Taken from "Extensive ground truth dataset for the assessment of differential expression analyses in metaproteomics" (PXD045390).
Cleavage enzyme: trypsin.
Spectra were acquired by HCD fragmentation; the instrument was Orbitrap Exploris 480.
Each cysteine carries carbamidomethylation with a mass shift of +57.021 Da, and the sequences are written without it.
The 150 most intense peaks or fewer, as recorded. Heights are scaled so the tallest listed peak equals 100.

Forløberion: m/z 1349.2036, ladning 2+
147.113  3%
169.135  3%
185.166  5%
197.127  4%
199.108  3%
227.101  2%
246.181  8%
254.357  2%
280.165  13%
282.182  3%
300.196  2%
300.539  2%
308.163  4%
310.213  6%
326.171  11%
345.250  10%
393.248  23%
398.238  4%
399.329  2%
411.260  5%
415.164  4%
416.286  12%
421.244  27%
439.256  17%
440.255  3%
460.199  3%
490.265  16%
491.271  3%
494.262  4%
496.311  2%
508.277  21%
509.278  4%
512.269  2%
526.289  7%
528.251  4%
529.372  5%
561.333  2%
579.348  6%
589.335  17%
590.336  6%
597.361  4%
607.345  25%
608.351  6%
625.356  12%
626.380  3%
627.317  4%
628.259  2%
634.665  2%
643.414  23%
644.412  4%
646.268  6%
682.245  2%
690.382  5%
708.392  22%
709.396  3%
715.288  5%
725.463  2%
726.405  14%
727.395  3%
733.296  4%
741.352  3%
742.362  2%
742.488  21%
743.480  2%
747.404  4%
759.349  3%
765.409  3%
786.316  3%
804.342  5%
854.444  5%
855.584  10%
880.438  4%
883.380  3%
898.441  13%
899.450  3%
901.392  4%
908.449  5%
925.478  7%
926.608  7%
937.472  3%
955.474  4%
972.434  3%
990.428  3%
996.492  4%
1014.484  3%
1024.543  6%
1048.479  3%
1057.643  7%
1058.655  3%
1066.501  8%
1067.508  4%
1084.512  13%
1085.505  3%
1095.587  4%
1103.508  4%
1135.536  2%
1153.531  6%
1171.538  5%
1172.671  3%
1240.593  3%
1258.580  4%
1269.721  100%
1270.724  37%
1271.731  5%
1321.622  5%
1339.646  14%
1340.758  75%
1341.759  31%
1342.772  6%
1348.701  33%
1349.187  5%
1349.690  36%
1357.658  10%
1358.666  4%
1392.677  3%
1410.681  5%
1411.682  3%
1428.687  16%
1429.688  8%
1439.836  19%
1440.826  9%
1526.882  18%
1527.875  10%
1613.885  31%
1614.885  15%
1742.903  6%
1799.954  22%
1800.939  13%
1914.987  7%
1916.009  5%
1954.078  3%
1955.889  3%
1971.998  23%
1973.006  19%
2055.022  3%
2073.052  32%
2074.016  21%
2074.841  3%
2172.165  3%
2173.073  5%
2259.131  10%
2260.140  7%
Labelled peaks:
ion	m/z
y1 +K	147.113
y2 +V	246.181
y3 +V	345.250
y4 +A	416.286
y5 +L	529.372
y6 +N	643.414
y7 +V	742.488
y9 +AI	926.608
y10 +M	1057.643
y11 +D	1172.671
y12 +P	1269.721
y13 +A	1340.758
y14 +V	1439.836
y15 +S	1526.882
y16 +S	1613.885
y18 +GE	1799.954
y19 +D	1914.987
y20 +G	1971.998
y21 +T	2073.052
y23 +SV	2259.131
b2 +EP	227.101
b3 +V	326.171
b4 +I	439.256
b5 +S	526.289
b6 +V	625.356
b7 +T	726.405
b9 +GD	898.441
b10 +G	955.474
b11 +E	1084.512
b12 +S	1171.538
b13 +S	1258.580
b14 +V	1357.658
b15 +A	1428.687
b21	2055.022
y6-NH3	626.380
y7-NH3	725.463
b3-H2O	308.163
b4-H2O	421.244
b5-H2O	508.277
b6-H2O	607.345
b7-H2O	708.392
b8-H2O	765.409
b9-H2O	880.438
b10-H2O	937.472
b11-H2O	1066.501
b12-H2O	1153.531
b14-H2O	1339.646
b15-H2O	1410.681
a2	199.108
a4	411.260
a6	597.361
PV-CO internal	169.135
PV internal	197.127
PVI internal	310.213
AIVN internal	398.238
APDM internal	415.164
PVISV internal	496.311
PDMAI internal	528.251
PDMAIV internal	627.317
b4 isotope	440.255
b5-H2O isotope	509.278
b6-H2O isotope	608.351
y6 isotope	644.412
b7-H2O isotope	709.396
b9 isotope	899.450
y10 isotope	1058.655
b11-H2O isotope	1067.508
y12 isotope	1270.724
y12 2nd isotope	1271.731
y13 isotope	1341.759
y13 2nd isotope	1342.772
b14 isotope	1358.666
b15-H2O isotope	1411.682
b15 isotope	1429.688
y15 isotope	1527.875
y16 isotope	1614.885
y20 isotope	1973.006
y23 isotope	2260.140
Interpretation: EPVISVTGDGESSVAPDMAIVNLAVVK
Match confidence: confident, 99%
Mods: none
Calculated monoisotopic mass: 2696.3942 Da
Precursor mass error: -0.6 ppm
Cleavages seen: 24 of 26
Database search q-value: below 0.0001
Observed mass: 2696.393 Da